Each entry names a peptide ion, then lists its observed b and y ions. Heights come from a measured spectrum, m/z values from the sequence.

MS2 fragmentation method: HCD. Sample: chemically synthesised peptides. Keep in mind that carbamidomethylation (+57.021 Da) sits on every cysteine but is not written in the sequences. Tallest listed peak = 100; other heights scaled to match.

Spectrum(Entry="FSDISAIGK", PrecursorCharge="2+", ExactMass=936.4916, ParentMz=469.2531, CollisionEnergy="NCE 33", mz_values=[147.113,204.134,235.108,317.218,350.135,388.255,475.287,588.372,703.398,790.430], intensity_values=[68,77,34,59,25,27,77,37,76,100], ann=["y1","y2","b2","y3","b3","y4","y5","y6","y7","y8"])

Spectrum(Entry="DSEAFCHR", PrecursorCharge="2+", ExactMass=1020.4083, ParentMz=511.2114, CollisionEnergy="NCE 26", mz_values=[175.119,203.066,310.142,312.178,332.109,345.661,403.146,410.182,453.698,472.209,550.214,619.277,690.314,819.357,847.304], intensity_values=[16,29,8,19,31,31,23,34,43,54,4,93,100,35,3], ann=["y1","b2","y4²⁺","y2","b3","y5²⁺","b4","y6²⁺","y7²⁺","y3","b5","y4","y5","y6","b7"])

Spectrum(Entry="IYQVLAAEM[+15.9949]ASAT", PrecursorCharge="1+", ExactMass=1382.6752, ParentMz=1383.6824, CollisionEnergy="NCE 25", mz_values=[405.213,496.207,504.282,617.366,625.250,688.403,696.287,759.440,767.324,880.408,888.483,979.477,1035.518,1106.555,1107.535,1193.587,1264.624], intensity_values=[10,3,19,23,10,59,16,63,24,19,69,6,69,100,9,43,31], ann=["b3","y5","b4","b5","y6","b6","y7","b7","y8","y9","b8","y10","b9","b10","y11","b11","b12"])

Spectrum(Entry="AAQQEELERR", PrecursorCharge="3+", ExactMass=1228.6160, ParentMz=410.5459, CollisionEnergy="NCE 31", mz_values=[143.081,166.114,175.119,271.140,287.177,331.220,351.698,416.220,460.263,480.249,544.278,573.347,579.797,702.389,831.432], intensity_values=[53,18,58,4,29,35,35,53,4,96,100,7,89,5,5], ann=["b2","y2²⁺","y1","b3","y4²⁺","y2","y5²⁺","y6²⁺","y3","y7²⁺","y8²⁺","y4","y9²⁺","y5","y6"])

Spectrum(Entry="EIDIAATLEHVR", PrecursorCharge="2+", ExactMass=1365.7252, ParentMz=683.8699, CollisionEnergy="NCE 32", mz_values=[175.119,243.134,274.187,358.161,411.246,413.233,448.751,471.245,540.289,542.282,562.807,653.373,754.421,825.458,896.495,1009.579,1124.606], intensity_values=[10,8,4,31,13,6,4,5,12,5,7,16,39,69,100,21,47], ann=["y1","b2","y2","b3","y3","y7²⁺","y8²⁺","b4","y4","b5","y10²⁺","y5","y6","y7","y8","y9","y10"])

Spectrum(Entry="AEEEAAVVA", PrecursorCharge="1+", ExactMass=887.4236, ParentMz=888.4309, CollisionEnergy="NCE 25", mz_values=[189.123,201.087,330.130,459.172,530.209,601.246,700.315,799.383], intensity_values=[2,5,14,11,23,83,100,26], ann=["y2","b2","b3","b4","b5","b6","b7","b8"])